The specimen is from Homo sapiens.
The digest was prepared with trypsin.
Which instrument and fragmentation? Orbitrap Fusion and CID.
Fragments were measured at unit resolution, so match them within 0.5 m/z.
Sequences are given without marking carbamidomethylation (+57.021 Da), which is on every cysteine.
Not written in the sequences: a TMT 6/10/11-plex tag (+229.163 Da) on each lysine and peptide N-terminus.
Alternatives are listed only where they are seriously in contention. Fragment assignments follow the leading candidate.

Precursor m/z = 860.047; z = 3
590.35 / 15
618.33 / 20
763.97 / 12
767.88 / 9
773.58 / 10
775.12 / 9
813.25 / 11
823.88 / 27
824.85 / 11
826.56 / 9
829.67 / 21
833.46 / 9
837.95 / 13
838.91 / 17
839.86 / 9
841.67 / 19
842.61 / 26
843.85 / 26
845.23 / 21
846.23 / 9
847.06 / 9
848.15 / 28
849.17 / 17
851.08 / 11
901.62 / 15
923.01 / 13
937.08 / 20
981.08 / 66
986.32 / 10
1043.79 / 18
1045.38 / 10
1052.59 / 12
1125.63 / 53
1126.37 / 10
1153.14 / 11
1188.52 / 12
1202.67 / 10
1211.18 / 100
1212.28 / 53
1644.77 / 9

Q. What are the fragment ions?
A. {"y17++": 981.08, "y19++": 1125.63, "b14++": 937.08, "b3": 618.33, "b16++": 1043.79, "a3 or y5-NH3": 590.35, "b13++": 901.62, "y10": 1052.59, "b10++": 763.97, "y18++": 1045.38, "b19++": 1202.67, "b15++": 986.32, "y15": 1644.77}

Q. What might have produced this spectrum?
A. VCECRPGMFCSTSAVNSCAR
Match probability: 99%